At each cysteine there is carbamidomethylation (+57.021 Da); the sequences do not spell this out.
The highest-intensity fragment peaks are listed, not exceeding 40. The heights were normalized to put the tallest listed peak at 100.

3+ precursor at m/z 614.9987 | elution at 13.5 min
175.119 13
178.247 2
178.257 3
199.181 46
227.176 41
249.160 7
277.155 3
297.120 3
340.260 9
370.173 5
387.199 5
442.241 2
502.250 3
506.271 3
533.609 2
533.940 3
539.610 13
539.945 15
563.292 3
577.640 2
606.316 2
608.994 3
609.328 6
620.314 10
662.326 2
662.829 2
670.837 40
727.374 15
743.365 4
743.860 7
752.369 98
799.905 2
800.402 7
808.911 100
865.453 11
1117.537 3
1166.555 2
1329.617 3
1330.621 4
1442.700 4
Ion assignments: -
Sequence: unassigned

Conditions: The material is from Homo sapiens. Sample details: material: blood plasma IgG; clinical group: healthy control. Proteolytic enzyme: trypsin. Instrument: Orbitrap Fusion Lumos (fragmentation by HCD).